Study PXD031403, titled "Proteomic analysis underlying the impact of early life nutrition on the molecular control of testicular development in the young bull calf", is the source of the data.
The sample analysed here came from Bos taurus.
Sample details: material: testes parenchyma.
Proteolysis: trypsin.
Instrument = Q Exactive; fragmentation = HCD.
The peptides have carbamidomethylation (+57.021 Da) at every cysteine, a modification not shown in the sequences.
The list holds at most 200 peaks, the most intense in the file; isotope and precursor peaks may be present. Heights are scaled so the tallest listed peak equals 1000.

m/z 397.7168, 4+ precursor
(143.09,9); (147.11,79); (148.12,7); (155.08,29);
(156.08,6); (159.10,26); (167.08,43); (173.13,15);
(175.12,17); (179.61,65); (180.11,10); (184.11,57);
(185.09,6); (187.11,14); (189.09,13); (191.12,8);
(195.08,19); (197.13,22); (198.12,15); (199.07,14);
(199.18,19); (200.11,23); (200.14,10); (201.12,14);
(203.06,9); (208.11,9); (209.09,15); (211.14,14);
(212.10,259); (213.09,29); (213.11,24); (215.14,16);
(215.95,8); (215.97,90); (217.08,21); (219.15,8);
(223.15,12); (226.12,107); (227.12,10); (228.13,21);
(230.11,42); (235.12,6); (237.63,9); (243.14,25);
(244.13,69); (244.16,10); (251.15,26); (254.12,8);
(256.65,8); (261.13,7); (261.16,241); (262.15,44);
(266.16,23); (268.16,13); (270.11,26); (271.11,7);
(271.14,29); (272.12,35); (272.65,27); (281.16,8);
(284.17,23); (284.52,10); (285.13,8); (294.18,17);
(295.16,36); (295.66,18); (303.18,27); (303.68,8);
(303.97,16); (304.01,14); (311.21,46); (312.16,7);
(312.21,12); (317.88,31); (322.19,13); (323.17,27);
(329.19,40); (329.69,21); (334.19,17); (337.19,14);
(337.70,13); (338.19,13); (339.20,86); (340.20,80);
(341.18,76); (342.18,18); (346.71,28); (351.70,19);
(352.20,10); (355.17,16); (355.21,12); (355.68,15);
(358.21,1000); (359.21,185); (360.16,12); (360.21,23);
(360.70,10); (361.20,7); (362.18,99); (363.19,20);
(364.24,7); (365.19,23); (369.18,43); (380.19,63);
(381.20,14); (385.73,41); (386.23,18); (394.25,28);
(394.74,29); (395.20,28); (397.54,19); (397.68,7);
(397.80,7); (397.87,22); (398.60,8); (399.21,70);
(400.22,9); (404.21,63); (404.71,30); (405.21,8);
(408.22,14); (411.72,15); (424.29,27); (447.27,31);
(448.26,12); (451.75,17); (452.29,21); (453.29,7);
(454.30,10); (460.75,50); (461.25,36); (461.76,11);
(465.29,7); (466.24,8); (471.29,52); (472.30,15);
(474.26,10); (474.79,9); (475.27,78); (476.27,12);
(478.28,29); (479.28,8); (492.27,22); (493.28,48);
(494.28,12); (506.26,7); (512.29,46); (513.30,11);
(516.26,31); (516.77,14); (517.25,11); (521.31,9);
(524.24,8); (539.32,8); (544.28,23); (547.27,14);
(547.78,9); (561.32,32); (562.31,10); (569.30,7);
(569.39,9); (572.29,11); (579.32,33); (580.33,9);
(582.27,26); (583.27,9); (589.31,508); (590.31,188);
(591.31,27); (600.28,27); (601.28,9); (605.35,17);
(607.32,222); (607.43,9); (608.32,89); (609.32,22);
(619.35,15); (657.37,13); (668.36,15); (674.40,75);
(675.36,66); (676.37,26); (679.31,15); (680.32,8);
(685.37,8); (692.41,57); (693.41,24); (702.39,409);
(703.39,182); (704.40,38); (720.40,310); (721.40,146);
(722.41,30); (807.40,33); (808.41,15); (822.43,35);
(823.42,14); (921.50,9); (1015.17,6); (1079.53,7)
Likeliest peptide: LPGALSELSDLHAHK [very likely]
PTMs: none; Molecular formula: C70H114N20O22; Mass error: -2.2 ppm; Precursor neutral mass: 1586.838 Da
Marked peaks: 147.11 (y1 +K) | 284.17 (y2 +H) | 492.27 (y4 +HA) | 605.35 (y5 +L) | 303.18 (y5²⁺) | 807.40 (y7 +SD) | 404.21 (y7²⁺) | 460.75 (y8²⁺ +L) | 211.14 (b2 +LP) | 268.16 (b3 +G) | 339.20 (b4 +A) | 452.29 (b5 +L) | 539.32 (b6 +S) | 668.36 (b7 +E) | 266.16 (y2-H2O) | 474.26 (y4-H2O) | 395.20 (y7-H2O²⁺) | 451.75 (y8-H2O²⁺) | 521.31 (b6-H2O) | 311.21 (a4) | 424.29 (a5) | 148.12 (y1 13C) | 303.68 (y5²⁺ 13C) | 312.21 (a4 13C) | 404.71 (y7²⁺ 13C) | 405.21 (y7²⁺ 13C2) | 453.29 (b5 13C) | 461.25 (y8²⁺ 13C) | 461.76 (y8²⁺ 13C2) | 808.41 (y7 13C)